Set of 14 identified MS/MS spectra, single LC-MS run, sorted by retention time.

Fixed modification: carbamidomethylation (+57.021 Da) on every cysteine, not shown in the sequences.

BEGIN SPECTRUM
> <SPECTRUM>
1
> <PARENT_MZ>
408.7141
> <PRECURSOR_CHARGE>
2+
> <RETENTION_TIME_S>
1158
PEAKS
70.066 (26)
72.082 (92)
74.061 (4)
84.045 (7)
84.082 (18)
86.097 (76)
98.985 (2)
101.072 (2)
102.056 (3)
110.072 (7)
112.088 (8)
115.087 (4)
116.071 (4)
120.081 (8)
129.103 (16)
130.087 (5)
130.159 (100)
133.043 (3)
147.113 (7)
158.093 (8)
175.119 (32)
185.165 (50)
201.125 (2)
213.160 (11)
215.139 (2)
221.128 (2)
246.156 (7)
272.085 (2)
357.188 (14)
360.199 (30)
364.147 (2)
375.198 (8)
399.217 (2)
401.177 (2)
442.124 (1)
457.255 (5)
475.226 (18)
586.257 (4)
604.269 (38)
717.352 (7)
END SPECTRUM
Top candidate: VLEDGGAR (high, 99%)
Elemental formula: C33H57N11O13
Precursor mass error: -0.1 ppm
Cleavages seen: 6 of 7
Precursor neutral mass: 815.414 Da
Peak annotations:
* 175.12 = y1
* 246.16 = y2
* 360.20 = y4
* 475.23 = y5
* 604.27 = y6
* 717.35 = y7
* 213.16 = b2
* 158.09 = y1-NH3
* 586.26 = y6-H2O
* 185.17 = a2
* 72.08 = imm(V)
* 84.05 = imm(E-H2O)
* 86.10 = imm(L/I)
* 102.06 = imm(E)
* 112.09 = imm(R-NH3)

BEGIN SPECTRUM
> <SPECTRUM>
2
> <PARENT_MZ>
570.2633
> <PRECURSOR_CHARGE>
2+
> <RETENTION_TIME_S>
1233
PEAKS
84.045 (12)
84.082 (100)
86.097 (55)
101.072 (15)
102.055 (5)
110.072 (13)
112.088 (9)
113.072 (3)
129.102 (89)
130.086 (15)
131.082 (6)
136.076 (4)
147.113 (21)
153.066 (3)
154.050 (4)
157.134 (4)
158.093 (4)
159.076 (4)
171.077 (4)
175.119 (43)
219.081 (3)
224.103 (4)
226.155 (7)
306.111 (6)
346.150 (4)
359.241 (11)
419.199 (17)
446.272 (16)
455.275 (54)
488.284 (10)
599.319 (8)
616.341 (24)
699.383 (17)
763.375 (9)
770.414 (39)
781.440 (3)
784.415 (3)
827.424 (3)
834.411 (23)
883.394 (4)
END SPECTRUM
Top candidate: ASM(+15.99)AM(+15.99)QEALR (high, 99%)
Elemental formula: C44H78N14O17S2
Precursor mass error: +0.8 ppm
Cleavages seen: 7 of 9
Precursor neutral mass: 1138.512 Da
Peak annotations:
* 175.12 = y1
* 359.24 = y3
* 488.28 = y4
* 616.34 = y5
* 763.38 = y6
* 834.41 = y7
* 159.08 = b2
* 306.11 = b3
* 158.09 = y1-NH3
* 599.32 = y5-NH3
* 699.38 = y6-CH4SO
* 770.41 = y7-CH4SO
* 131.08 = a2
* 84.05 = imm(E-H2O)
* 86.10 = imm(L/I)
* 101.07 = imm(Q)
* 102.06 = imm(E)
* 112.09 = imm(R-NH3)

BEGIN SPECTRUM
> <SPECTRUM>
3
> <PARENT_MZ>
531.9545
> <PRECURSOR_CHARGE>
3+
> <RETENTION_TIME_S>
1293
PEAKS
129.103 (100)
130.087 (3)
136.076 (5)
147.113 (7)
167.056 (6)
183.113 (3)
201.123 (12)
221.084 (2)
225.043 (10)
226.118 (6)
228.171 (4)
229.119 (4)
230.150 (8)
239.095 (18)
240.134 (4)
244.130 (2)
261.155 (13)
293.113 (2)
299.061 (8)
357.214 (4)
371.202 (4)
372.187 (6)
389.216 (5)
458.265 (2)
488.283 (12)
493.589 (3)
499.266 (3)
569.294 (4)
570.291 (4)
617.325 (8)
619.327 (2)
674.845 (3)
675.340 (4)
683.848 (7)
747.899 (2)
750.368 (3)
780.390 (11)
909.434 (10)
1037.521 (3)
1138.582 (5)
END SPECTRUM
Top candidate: VKEVTKEYEVQNK (high, 99%)
Elemental formula: C70H116N18O24
Precursor mass error: +0.4 ppm
Cleavages seen: 12 of 12
Precursor neutral mass: 1592.842 Da
Peak annotations:
* 147.11 = y1
* 261.16 = y2
* 389.22 = y3
* 488.28 = y4
* 617.33 = y5
* 780.39 = y6
* 909.43 = y7
* 1037.52 = y8
* 1138.58 = y9
* 619.33 = y10++
* 683.85 = y11++
* 747.90 = y12++
* 228.17 = b2
* 357.21 = b3
* 129.10 = y1-H2O
* 130.09 = y1-NH3
* 244.13 = y2-NH3
* 371.20 = y3-H2O
* 372.19 = y3-NH3
* 674.85 = y11-H2O++
* 675.34 = y11-NH3++
* 458.27 = int KEVT
* 136.08 = imm(Y)

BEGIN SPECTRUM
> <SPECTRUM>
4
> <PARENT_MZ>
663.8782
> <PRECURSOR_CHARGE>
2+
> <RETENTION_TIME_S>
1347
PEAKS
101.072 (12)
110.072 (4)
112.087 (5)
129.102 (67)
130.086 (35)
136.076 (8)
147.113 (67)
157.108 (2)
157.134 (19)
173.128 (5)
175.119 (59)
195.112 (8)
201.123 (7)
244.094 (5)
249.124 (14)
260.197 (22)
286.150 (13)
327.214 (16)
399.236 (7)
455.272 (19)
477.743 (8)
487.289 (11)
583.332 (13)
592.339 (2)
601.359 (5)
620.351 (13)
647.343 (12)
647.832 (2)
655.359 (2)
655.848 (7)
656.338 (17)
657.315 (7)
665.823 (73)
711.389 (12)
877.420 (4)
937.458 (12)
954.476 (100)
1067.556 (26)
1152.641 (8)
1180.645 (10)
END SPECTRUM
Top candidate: RAVQQQQDIIK (high, 99%)
Elemental formula: C56H99N19O18
Precursor mass error: +0.2 ppm
Cleavages seen: 7 of 10
Precursor neutral mass: 1325.742 Da
Peak annotations:
* 147.11 = y1
* 260.20 = y2
* 327.21 = b3
* 455.27 = b4
* 583.33 = b5
* 711.39 = b6
* 954.48 = b8
* 477.74 = b8++
* 1067.56 = b9
* 1180.65 = b10
* 129.10 = y1-H2O
* 130.09 = y1-NH3
* 1152.64 = y10-H2O
* 937.46 = b8-NH3
* 655.36 = precursor-NH3++
* 244.09 = int QD
* 101.07 = imm(Q)
* 112.09 = imm(R-NH3)

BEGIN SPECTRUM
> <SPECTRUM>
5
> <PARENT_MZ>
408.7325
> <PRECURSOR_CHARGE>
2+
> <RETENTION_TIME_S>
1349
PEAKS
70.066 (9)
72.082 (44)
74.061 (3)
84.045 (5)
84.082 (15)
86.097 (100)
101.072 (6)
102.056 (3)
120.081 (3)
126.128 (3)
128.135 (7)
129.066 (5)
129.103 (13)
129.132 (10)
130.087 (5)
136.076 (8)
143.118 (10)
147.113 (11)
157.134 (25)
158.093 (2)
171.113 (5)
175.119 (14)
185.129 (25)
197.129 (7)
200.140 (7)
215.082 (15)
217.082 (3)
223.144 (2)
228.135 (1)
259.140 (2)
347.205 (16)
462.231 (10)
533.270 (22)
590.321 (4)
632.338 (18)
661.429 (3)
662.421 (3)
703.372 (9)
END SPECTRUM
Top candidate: LAVADATR (high, 99%)
Elemental formula: C34H61N11O12
Precursor mass error: +0.4 ppm
Cleavages seen: 6 of 7
Precursor neutral mass: 815.450 Da
Peak annotations:
* 175.12 = y1
* 347.21 = y3
* 462.23 = y4
* 533.27 = y5
* 632.34 = y6
* 703.37 = y7
* 185.13 = b2
* 158.09 = y1-NH3
* 259.14 = y2-NH3
* 157.13 = a2
* 143.12 = int AV-CO
* 171.11 = int AV
* 72.08 = imm(V)
* 74.06 = imm(T)
* 86.10 = imm(L/I)

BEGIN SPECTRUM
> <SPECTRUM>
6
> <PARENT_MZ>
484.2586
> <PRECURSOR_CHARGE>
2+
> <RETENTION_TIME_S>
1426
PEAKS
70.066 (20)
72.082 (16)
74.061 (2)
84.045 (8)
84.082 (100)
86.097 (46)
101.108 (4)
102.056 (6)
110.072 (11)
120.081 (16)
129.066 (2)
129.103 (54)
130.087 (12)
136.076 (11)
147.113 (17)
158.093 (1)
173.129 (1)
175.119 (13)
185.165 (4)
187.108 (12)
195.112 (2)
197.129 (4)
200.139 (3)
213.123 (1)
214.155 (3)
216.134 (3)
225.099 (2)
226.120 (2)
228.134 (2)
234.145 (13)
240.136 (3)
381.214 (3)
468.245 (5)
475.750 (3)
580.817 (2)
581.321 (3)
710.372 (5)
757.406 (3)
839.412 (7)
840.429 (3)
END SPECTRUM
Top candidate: KEELSFSK (high, 99%)
Elemental formula: C43H70N10O15
Precursor mass error: +0.4 ppm
Cleavages seen: 6 of 7
Precursor neutral mass: 966.503 Da
Peak annotations:
* 147.11 = y1
* 234.15 = y2
* 381.21 = y3
* 468.25 = y4
* 710.37 = y6
* 839.41 = y7
* 129.10 = y1-H2O
* 130.09 = y1-NH3
* 216.13 = y2-H2O
* 240.14 = b2-H2O
* 101.11 = a1
* 475.75 = precursor-NH3++
* 84.05 = imm(E-H2O)
* 84.08 = imm(K-NH3)
* 86.10 = imm(L/I)
* 102.06 = imm(E)
* 120.08 = imm(F)

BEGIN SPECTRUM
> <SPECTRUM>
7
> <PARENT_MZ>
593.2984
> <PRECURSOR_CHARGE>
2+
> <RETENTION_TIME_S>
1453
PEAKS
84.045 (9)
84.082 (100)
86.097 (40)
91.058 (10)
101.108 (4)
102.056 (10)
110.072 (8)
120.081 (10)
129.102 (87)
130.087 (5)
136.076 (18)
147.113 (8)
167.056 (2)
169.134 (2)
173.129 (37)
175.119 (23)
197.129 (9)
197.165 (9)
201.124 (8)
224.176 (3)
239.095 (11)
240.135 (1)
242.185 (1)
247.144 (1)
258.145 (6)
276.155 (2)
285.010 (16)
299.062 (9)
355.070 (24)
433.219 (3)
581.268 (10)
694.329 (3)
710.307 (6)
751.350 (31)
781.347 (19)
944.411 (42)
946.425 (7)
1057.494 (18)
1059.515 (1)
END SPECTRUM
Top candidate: KLYAEYNER (high, 99%)
Elemental formula: C53H80N14O17
Precursor mass error: -0.3 ppm
Cleavages seen: 6 of 8
Precursor neutral mass: 1184.582 Da
Peak annotations:
* 175.12 = y1
* 581.27 = y4
* 710.31 = y5
* 781.35 = y6
* 944.41 = y7
* 1057.49 = y8
* 242.19 = b2
* 224.18 = b2-H2O
* 101.11 = a1
* 84.05 = imm(E-H2O)
* 84.08 = imm(K-NH3)
* 86.10 = imm(L/I)
* 102.06 = imm(E)
* 136.08 = imm(Y)

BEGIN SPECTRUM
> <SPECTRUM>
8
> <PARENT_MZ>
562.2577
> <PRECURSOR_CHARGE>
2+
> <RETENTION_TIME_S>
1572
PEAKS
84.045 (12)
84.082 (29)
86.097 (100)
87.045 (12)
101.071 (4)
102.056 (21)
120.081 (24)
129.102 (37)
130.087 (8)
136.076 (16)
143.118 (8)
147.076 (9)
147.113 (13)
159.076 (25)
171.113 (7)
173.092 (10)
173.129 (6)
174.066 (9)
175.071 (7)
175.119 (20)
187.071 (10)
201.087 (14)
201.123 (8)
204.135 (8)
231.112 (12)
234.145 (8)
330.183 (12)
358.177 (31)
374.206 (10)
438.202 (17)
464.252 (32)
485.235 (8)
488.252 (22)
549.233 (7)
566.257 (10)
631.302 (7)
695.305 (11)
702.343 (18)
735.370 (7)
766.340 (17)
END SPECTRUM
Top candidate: (-17.03)-QFVAEQGM(+15.99)SK (high, 99%)
Elemental formula: C48H74N12O17S
Precursor mass error: -0.6 ppm
Cleavages seen: 6 of 9
Precursor neutral mass: 1122.501 Da
Peak annotations:
* 147.11 = y1
* 234.15 = y2
* 438.20 = y4
* 566.26 = y5
* 695.31 = y6
* 766.34 = y7
* 358.18 = b3
* 129.10 = y1-H2O
* 130.09 = y1-NH3
* 374.21 = y4-CH4SO
* 549.23 = y5-NH3
* 631.30 = y6-CH4SO
* 702.34 = y7-CH4SO
* 84.05 = a1
* 231.11 = a2
* 330.18 = a3
* 84.08 = imm(K-NH3)
* 101.07 = imm(Q)
* 102.06 = imm(E)
* 120.08 = imm(F)

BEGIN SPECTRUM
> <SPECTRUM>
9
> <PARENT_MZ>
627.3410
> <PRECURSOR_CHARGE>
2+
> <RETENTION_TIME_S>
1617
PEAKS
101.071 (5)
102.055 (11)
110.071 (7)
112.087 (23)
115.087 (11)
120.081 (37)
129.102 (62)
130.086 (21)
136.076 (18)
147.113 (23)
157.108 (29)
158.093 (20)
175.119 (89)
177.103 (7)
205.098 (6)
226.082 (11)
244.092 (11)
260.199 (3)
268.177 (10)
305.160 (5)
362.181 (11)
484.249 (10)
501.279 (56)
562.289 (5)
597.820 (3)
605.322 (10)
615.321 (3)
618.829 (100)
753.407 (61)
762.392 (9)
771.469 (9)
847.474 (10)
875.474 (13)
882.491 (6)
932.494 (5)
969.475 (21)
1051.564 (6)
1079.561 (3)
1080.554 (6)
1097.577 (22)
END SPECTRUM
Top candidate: RKTDNFIGFR (high, 99%)
Elemental formula: C56H88N18O15
Precursor mass error: -0.2 ppm
Cleavages seen: 8 of 9
Precursor neutral mass: 1252.667 Da
Peak annotations:
* 175.12 = y1
* 753.41 = y6
* 969.48 = y8
* 1097.58 = y9
* 501.28 = b4
* 615.32 = b5
* 762.39 = b6
* 875.47 = b7
* 932.49 = b8
* 1079.56 = b9
* 157.11 = y1-H2O
* 158.09 = y1-NH3
* 305.16 = y2-NH3
* 362.18 = y3-NH3
* 1080.55 = y9-NH3
* 268.18 = b2-NH3
* 484.25 = b4-NH3
* 847.47 = a7
* 1051.56 = a9
* 618.83 = precursor-NH3++
* 177.10 = int GF-CO
* 205.10 = int GF
* 112.09 = imm(R-NH3)
* 120.08 = imm(F)

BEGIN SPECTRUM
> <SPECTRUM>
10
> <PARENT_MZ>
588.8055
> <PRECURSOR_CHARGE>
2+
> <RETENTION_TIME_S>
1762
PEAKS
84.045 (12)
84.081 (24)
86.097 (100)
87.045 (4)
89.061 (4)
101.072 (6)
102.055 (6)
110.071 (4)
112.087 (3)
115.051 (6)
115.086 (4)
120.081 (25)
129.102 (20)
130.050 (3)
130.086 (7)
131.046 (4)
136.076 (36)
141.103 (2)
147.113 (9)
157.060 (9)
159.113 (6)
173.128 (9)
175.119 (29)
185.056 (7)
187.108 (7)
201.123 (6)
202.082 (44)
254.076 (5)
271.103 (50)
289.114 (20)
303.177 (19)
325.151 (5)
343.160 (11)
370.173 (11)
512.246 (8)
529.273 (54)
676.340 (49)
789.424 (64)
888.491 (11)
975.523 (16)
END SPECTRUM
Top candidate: SNSVLFPEGAR (high, 99%)
Elemental formula: C51H81N15O17
Precursor mass error: +2.5 ppm
Cleavages seen: 7 of 10
Precursor neutral mass: 1175.596 Da
Peak annotations:
* 175.12 = y1
* 303.18 = y3
* 529.27 = y5
* 676.34 = y6
* 789.42 = y7
* 888.49 = y8
* 975.52 = y9
* 202.08 = b2
* 289.11 = b3
* 512.25 = y5-NH3
* 185.06 = b2-NH3
* 271.10 = b3-H2O
* 370.17 = b4-H2O
* 159.11 = int SV-CO
* 187.11 = int SV
* 84.05 = imm(E-H2O)
* 86.10 = imm(L/I)
* 102.06 = imm(E)
* 112.09 = imm(R-NH3)
* 120.08 = imm(F)

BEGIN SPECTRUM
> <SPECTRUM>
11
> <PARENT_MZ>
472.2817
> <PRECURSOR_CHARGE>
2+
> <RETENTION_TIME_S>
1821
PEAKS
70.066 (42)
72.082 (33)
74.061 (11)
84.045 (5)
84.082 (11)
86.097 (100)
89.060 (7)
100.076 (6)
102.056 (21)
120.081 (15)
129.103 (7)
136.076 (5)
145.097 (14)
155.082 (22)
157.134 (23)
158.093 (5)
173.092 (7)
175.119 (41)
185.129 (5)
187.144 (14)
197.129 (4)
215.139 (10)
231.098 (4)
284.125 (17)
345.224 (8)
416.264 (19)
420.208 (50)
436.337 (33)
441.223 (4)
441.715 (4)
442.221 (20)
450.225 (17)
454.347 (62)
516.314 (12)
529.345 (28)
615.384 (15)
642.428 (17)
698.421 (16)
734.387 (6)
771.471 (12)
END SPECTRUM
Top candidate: ATEILAGIR (high, 99%)
Elemental formula: C41H74N12O13
Precursor mass error: -1.0 ppm
Cleavages seen: 6 of 8
Precursor neutral mass: 942.549 Da
Peak annotations:
* 175.12 = y1
* 345.22 = y3
* 416.26 = y4
* 529.35 = y5
* 642.43 = y6
* 771.47 = y7
* 173.09 = b2
* 158.09 = y1-NH3
* 155.08 = b2-H2O
* 284.13 = b3-H2O
* 145.10 = a2
* 74.06 = imm(T)
* 84.05 = imm(E-H2O)
* 86.10 = imm(L/I)
* 102.06 = imm(E)

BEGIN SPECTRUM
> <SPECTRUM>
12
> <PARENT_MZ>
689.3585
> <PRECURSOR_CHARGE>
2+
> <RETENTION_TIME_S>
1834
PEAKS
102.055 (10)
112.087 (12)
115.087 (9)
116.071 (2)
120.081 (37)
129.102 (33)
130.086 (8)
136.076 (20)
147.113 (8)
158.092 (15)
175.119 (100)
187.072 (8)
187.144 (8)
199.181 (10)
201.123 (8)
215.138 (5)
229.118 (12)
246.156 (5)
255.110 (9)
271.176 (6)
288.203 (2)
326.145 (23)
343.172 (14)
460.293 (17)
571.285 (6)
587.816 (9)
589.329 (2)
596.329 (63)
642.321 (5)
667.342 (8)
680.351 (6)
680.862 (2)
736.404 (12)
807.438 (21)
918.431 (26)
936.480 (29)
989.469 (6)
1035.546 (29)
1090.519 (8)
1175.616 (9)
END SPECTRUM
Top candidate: ADRVEAFEATLR (high, 99%)
Elemental formula: C59H96N18O20
Precursor mass error: -1.7 ppm
Cleavages seen: 10 of 11
Precursor neutral mass: 1376.702 Da
Peak annotations:
* 175.12 = y1
* 288.20 = y2
* 460.29 = y4
* 589.33 = y5
* 736.40 = y6
* 807.44 = y7
* 936.48 = y8
* 1035.55 = y9
* 596.33 = y10++
* 187.07 = b2
* 343.17 = b3
* 571.29 = b5
* 642.32 = b6
* 918.43 = b8
* 989.47 = b9
* 1090.52 = b10
* 158.09 = y1-NH3
* 271.18 = y2-NH3
* 587.82 = y10-NH3++
* 326.15 = b3-NH3
* 680.35 = precursor-H2O++
* 187.14 = int TL-CO
* 201.12 = int VE-CO
* 215.14 = int TL
* 229.12 = int VE
* 102.06 = imm(E)
* 112.09 = imm(R-NH3)
* 120.08 = imm(F)

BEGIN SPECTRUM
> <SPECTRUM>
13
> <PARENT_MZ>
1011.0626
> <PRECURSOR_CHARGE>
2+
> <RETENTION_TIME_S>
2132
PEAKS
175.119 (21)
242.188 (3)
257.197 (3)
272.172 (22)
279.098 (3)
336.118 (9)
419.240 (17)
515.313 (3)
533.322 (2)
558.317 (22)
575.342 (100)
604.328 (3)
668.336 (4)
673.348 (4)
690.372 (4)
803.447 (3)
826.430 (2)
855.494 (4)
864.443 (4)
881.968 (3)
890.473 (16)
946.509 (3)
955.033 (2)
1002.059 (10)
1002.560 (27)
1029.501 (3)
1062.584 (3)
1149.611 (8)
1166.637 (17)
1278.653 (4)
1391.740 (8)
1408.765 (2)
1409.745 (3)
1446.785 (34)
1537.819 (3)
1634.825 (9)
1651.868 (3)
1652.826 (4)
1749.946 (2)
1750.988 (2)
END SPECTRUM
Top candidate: IKKNELESYILDFRPR (high, 99%)
Elemental formula: C92H149N25O26
Precursor mass error: +0.0 ppm
Cleavages seen: 10 of 15
Precursor neutral mass: 2020.111 Da
Peak annotations:
* 175.12 = y1
* 272.17 = y2
* 575.34 = y4
* 690.37 = y5
* 803.45 = y6
* 1166.64 = y9
* 1408.77 = y11
* 1537.82 = y12
* 1651.87 = y13
* 826.43 = y13++
* 890.47 = y14++
* 242.19 = b2
* 855.49 = b7
* 1446.79 = b12
* 1749.95 = b14
* 558.32 = y4-NH3
* 673.35 = y5-NH3
* 1062.58 = y8-NH3
* 1149.61 = y9-NH3
* 1278.65 = y10-NH3
* 1391.74 = y11-NH3
* 1634.83 = y13-NH3
* 881.97 = y14-NH3++
* 1002.06 = precursor-H2O++
* 1002.56 = precursor-NH3++
* 257.20 = int KK

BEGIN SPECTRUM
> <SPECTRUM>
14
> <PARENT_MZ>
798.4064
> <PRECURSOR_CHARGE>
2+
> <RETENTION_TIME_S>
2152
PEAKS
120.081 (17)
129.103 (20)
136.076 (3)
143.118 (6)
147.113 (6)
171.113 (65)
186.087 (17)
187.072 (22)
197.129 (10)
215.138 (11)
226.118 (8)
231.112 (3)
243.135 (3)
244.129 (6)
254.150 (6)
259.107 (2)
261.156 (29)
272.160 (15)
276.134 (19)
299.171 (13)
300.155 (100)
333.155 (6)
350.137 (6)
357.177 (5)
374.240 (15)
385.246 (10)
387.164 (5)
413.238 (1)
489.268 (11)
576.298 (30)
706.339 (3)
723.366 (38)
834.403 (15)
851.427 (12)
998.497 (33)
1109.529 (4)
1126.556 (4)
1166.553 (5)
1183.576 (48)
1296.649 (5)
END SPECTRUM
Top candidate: LGEIGQFQFSDLNK (high, 99%)
Elemental formula: C72H110N18O23
Precursor mass error: -0.5 ppm
Cleavages seen: 12 of 13
Precursor neutral mass: 1594.798 Da
Peak annotations:
* 147.11 = y1
* 261.16 = y2
* 374.24 = y3
* 489.27 = y4
* 576.30 = y5
* 723.37 = y6
* 851.43 = y7
* 998.50 = y8
* 1126.56 = y9
* 1183.58 = y10
* 1296.65 = y11
* 171.11 = b2
* 300.16 = b3
* 413.24 = b4
* 129.10 = y1-H2O
* 244.13 = y2-NH3
* 706.34 = y6-NH3
* 834.40 = y7-NH3
* 1109.53 = y9-NH3
* 1166.55 = y10-NH3
* 143.12 = a2
* 272.16 = a3
* 385.25 = a4
* 186.09 = int GQ
* 187.07 = int GE
* 215.14 = int EI-CO
* 243.14 = int EI
* 276.13 = int QF
* 299.17 = int IGQ
* 333.16 = int GQF
* 350.14 = int FSD
* 357.18 = int GEIG
* 120.08 = imm(F)

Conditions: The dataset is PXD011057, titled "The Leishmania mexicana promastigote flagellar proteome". Species: Leishmania mexicana MHOM/GT/2001/U1103. The study defines the protein composition of the Leishmania mexicana promastigote flagellum. Promastigotes were deflagellated by calcium shock and mechanical shearing; isolated flagella and deflagellated cell bodies were each split into detergent-soluble and detergent-insoluble fractions, and the four fractions were compared by label-free spectral index quantitation (SINQ) to find proteins enriched in each. The peptides come from proteins digested with trypsin. The spectra were recorded on Q Exactive.